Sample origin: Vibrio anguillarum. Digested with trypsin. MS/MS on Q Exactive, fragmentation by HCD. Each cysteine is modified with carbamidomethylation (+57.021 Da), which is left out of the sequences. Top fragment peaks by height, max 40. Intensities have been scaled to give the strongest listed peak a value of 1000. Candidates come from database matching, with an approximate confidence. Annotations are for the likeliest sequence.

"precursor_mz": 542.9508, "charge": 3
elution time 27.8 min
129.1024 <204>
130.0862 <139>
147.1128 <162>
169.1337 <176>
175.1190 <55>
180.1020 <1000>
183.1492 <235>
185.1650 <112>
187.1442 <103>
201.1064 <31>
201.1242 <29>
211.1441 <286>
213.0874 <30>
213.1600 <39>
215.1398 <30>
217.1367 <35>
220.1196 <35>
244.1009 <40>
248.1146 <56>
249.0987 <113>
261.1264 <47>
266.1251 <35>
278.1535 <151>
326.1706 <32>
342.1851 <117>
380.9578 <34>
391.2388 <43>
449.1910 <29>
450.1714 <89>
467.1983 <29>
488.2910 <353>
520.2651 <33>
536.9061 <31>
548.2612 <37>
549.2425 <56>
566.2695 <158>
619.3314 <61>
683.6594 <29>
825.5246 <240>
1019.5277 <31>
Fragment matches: 129.1024 -> y1-H2O, 130.0862 -> y1-NH3, 147.1128 -> y1, 248.1146 -> b2-H2O, 249.0987 -> b2-NH3, 261.1264 -> y2-NH3, 266.1251 -> b2, 278.1535 -> y2, 342.1851 -> IMP internal, 391.2388 -> y3, 449.1910 -> b4-H2O, 450.1714 -> b4-NH3, 467.1983 -> b4, 488.2910 -> y4, 548.2612 -> b5-H2O, 549.2425 -> b5-NH3, 566.2695 -> b5, 619.3314 -> y5
Suggested sequence: QHSNVVETIMPLMK (confidence 0.99)
Molecular formula: C70H119N19O21S2
Calculated mass: 1625.8269 Da
Precursor mass error: +2.2 ppm
Intensity explained: 41%
Bonds covered: 8 of 13
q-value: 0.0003
Protein match: Ketol-acid reductoisomerase (NADP(+)) (ilvC, A0ABR9Z3U1)
Position in protein: 110-123
Organism: Vibrio anguillarum
Measured neutral mass: 1625.831 Da
Order not shown by the fragments: Q1-H2, S3-N4, V6-I9